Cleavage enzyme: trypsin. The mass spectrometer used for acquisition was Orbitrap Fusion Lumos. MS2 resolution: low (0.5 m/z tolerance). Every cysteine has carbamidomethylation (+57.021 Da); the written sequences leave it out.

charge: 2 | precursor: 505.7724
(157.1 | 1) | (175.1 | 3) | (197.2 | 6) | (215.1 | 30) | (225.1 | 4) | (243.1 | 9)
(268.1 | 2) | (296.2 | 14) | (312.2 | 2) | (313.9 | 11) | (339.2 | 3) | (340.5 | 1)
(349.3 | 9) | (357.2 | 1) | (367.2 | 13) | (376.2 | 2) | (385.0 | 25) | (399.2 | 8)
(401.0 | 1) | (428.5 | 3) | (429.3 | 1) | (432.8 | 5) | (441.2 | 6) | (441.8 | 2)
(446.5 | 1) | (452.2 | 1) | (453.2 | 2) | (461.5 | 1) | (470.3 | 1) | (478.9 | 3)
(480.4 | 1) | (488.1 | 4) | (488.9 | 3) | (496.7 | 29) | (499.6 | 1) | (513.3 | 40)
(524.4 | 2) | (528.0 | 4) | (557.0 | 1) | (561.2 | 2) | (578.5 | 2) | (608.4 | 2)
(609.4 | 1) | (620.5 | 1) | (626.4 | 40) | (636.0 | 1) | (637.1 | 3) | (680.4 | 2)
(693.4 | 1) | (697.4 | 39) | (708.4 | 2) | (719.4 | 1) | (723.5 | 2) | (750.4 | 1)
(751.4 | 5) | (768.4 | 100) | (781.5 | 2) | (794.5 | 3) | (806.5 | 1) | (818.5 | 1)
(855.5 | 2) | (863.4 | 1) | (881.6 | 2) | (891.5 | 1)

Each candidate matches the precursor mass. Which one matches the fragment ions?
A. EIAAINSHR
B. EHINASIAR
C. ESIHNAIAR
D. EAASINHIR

(A)
A count of matched b and y ions gives 13 for A, 4 for B, 4 for C and 4 for D.

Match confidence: 99%
Fragment ions: 768.4 [y7]; 513.3 [y4]; 626.4 [y5]; 697.4 [y6]; 215.1 [a2]; 496.7 [parent-H2O++]; 385.0 [y7++]; 296.2 [b3-H2O]; 367.2 [b4-H2O]; 313.9 [y5++]; 243.1 [b2]; 349.3 [y6++]; 399.2 [y3]; 441.2 [y8++]; 751.4 [y7-NH3]; 225.1 [b2-H2O]; 175.1 [y1]; 608.4 [y5-H2O]; 312.2 [y2]; 680.4 [y6-NH3]